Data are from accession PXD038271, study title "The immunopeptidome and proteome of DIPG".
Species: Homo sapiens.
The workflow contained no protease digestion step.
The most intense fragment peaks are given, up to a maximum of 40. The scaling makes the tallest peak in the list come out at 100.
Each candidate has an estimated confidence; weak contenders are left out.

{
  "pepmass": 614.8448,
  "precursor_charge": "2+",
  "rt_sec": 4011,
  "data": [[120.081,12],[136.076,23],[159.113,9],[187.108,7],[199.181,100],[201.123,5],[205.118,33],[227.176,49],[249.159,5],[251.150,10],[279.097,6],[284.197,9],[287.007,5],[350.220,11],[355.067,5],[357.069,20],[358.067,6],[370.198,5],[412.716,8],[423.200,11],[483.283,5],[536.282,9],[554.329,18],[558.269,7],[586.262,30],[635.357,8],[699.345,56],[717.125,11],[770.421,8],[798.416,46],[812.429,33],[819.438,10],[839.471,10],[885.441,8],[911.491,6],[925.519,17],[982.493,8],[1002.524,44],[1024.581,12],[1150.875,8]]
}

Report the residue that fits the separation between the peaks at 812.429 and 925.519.
The gap comes to 113.090. The residue that fits is leucine or isoleucine (L/I), residue mass 113.084.

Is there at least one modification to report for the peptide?
The answer is no.

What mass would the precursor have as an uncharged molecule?
1227.675 Da; that is (m/z − 1.00728) times 2.

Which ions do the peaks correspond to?
205.118 y2 +SV; 554.329 y5 +HIV; 839.471 y8 +DAV; 1002.524 y9 +Y; 227.176 b2 +LL; 812.429 b7; 925.519 b8 +I; 1024.581 b9 +V; 187.108 y2-H2O; 199.181 a2; 251.150 HI internal; 279.097 YD internal; 350.220 VHI internal; 423.200 DAVH internal; 136.076 imm Y

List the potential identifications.
LLYDAVHIVSV - 99%

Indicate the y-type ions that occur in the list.
y2, y5, y8 and y9.

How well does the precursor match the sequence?
The calculated m/z equals 614.8504; accordingly, the error equals -9.2 ppm.

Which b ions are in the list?
b2, b7, b8 and b9.

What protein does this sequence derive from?
Glutamate receptor ionotropic, kainate 3 (GRIK3, Q13003), residues 325 to 335.